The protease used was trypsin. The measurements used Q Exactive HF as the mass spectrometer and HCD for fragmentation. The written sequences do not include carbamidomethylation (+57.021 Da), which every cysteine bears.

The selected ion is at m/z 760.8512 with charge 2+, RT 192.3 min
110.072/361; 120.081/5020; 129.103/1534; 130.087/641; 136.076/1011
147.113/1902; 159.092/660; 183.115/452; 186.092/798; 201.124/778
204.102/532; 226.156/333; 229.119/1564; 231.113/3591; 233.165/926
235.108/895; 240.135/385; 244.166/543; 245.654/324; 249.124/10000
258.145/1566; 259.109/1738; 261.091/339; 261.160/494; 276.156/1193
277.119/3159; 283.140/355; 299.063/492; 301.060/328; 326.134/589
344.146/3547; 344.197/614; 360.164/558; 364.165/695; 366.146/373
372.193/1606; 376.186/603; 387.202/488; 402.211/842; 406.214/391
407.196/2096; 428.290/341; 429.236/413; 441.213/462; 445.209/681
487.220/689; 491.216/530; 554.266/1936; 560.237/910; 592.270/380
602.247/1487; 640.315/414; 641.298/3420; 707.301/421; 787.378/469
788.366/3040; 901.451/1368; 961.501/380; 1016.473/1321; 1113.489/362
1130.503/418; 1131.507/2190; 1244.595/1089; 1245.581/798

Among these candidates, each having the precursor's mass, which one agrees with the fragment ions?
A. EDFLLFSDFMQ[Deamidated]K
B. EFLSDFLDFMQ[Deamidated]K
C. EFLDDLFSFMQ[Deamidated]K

C fits best.

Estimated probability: 99%
Assignments: {"120.081": "Imm-F", "129.103": "y1-H2O+", "130.087": "y1-NH3+", "147.113": "y1+", "201.124": "LD-CO internal", "229.119": "LD internal", "233.165": "FL-CO internal", "235.108": "FS internal", "249.124": "a2+", "258.145": "y2-H2O+", "259.109": "b2-H2O+", "261.091": "MQ[Deamidated] internal", "261.160": "FL internal", "276.156": "y2+", "277.119": "b2+", "344.146": "LDD internal", "366.146": "SFM internal", "372.193": "b3-H2O+", "376.186": "FLD internal", "407.196": "y3+", "487.220": "b4-H2O+", "491.216": "FLDD internal", "554.266": "y4+", "602.247": "b5-H2O+", "641.298": "y5+", "788.366": "y6+", "901.451": "y7+", "1016.473": "y8+", "1113.489": "y9-H2O+", "1131.507": "y9+", "1244.595": "y10+"}